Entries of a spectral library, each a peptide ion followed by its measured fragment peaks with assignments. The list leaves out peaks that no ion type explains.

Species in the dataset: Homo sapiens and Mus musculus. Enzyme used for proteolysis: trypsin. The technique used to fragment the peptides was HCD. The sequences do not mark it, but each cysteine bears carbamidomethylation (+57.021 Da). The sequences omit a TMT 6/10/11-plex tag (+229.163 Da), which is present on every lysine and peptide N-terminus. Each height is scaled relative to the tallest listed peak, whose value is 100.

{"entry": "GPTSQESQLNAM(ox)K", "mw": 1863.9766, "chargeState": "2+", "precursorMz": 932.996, "ms2": [[230.170,37.4,"intact tag"],[259.197,3.9,"a1"],[287.191,10.3,"b1"],[376.275,13.3,"y1"],[384.240,1.8,"b2"],[457.296,2.8,"a3"],[459.312,12.3,"y2-CH4SO"],[485.290,7.3,"b3"],[523.311,1.4,"y2"],[530.350,9.5,"y3-CH4SO"],[544.324,4.0,"a4"],[572.325,6.4,"b4"],[594.352,2.6,"y3"],[644.394,9.1,"y4-CH4SO"],[672.389,4.3,"a5"],[700.381,8.2,"b5"],[757.476,7.0,"y5-CH4SO"],[801.434,3.4,"a6"],[821.473,1.9,"y5"],[829.424,11.5,"b6"],[885.539,3.6,"y6-CH4SO"],[900.995,100.0,"precursor-CH4SO++"],[916.457,6.4,"b7"],[972.565,6.9,"y7-CH4SO"],[1016.521,4.5,"a8"],[1026.497,2.0,"b8-H2O"],[1044.516,12.4,"b8"],[1129.605,2.8,"a9"],[1157.598,6.3,"b9"],[1229.675,1.9,"y9-CH4SO"],[1243.641,4.2,"a10"],[1271.645,9.6,"b10"],[1316.699,2.7,"y10-CH4SO"],[1342.670,8.5,"b11"]]}
ID confidence: 0.99

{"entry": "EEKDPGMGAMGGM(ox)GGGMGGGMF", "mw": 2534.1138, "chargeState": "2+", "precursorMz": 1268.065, "ms2": [[172.071,3.2,"internal GGG"],[230.169,24.5,"intact tag"],[303.111,8.6,"internal GGGM"],[331.219,5.6,"a1"],[359.212,9.4,"b1"],[460.264,3.7,"a2"],[488.259,7.5,"b2"],[602.336,4.1,"internal EKD"],[781.400,6.9,"b11++"],[809.898,18.5,"b12++"],[817.516,7.4,"a3"],[845.510,10.4,"b3"],[940.451,3.8,"b15++"],[942.527,6.5,"b4-H2O"],[960.538,100.0,"b4"],[968.954,9.0,"b16++"],[1114.609,9.3,"b6"],[1245.656,10.8,"b7"],[1302.682,8.5,"b8"],[1345.712,6.5,"a9"],[1373.711,12.4,"b9"],[1504.757,6.1,"b10"]]}
ID confidence: 0.90